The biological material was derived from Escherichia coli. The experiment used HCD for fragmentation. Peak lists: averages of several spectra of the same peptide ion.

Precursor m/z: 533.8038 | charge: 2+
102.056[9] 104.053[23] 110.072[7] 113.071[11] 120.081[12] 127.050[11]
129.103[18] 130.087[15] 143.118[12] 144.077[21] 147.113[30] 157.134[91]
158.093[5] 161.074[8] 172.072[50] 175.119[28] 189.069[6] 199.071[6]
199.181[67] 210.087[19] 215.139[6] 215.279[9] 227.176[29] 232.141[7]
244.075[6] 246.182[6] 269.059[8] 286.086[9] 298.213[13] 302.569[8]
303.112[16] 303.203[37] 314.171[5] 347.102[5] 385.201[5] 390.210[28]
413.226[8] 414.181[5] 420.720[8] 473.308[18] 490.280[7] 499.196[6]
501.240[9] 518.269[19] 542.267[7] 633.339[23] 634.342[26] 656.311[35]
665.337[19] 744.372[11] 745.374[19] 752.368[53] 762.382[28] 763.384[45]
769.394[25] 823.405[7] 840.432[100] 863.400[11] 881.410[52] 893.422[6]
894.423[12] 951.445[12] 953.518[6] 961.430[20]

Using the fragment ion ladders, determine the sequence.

The precursor sits at m/z 533.8038 with charge 2+, so the neutral mass is 1065.593 Da.

y ladder, read from the C-terminal end, beginning with water plus a proton (19.018):
y1 175.119: +156.101 = R
y3 413.226: +238.107 = tentatively H + T, order unknown
y4 542.267: +129.041 = E
y5 656.311: +114.044 = N
y6 769.394: +113.083 = L/I
y7 840.432: +71.038 = A
y8 953.518: +113.086 = L/I
Spacing between the final y ion and MH+: 113.08 = L/I

b ions in order from the N-terminus, measured from a proton (1.007):
b2 227.176: +226.169 = perhaps L/I + L/I
b3 298.213: +71.037 = A

So far the sequence reads LLALNE(238.107 Da)R, with masses in place of the unread parts. Leu and Ile weigh the same, so both are written L.

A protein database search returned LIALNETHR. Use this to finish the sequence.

TH accounts for the 238.107 gap (calc. 238.107).
Peptide mass: 1065.593 Da (calculated).

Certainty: 99%
Labelled peaks:
imm E	102.056
imm H	110.072
y1-NH3	158.093
y1	175.119
a2	199.181
b2	227.176
b3	298.213
y6 2+	385.201
y3	413.226
y7 2+	420.720
y4	542.267
y5	656.311
y6-NH3	752.368
y6	769.394
y7-NH3	823.405
y7	840.432
y8	953.518